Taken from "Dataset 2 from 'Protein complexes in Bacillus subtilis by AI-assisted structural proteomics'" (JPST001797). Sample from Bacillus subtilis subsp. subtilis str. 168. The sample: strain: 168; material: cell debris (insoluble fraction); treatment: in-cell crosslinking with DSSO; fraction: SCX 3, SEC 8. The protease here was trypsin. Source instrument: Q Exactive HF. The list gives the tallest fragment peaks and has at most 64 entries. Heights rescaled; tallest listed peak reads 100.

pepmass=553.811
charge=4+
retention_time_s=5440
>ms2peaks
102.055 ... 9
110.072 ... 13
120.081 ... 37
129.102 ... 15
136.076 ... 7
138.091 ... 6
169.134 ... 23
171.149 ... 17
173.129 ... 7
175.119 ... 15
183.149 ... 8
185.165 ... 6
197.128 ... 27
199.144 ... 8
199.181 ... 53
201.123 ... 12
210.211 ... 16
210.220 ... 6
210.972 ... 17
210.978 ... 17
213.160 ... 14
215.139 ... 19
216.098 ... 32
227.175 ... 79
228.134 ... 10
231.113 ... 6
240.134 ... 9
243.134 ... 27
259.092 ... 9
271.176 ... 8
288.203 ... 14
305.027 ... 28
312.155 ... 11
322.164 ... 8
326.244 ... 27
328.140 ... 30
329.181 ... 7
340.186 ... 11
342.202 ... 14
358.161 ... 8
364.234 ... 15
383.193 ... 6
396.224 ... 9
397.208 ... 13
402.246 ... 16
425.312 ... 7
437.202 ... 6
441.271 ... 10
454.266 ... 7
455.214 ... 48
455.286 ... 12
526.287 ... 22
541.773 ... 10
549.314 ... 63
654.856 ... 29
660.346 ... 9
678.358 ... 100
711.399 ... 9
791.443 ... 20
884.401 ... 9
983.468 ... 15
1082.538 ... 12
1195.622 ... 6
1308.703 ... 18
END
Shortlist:
  ILVVDDEKPIADILEFNLR (99%)
Mods: none | Monoisotopic mass: 2211.2151 Da | Share of listed intensity explained: 56% | Taxon: Bacillus subtilis | Observed mass: 2211.215 Da
Annotation: {"y1": 175.119, "y2": 288.203, "y3": 402.246, "y4": 549.314, "y5": 678.358, "y6": 791.443, "y6^2+": 396.224, "b2": 227.175, "b3": 326.244, "b4": 425.312, "b12": 1308.703, "b12^2+": 654.856, "b13^2+": 711.399, "y2-17": 271.176, "y5-18": 660.346, "a2": 199.181, "int. VV-28": 171.149, "int. LV-28": 185.165, "int. VV": 199.144, "int. LV": 213.160, "int. LE-28": 215.139, "int. NL": 228.134, "int. LE": 243.134, "int. DIL": 342.202, "int. PIAD": 397.208, "E immonium": 102.055, "F immonium": 120.081}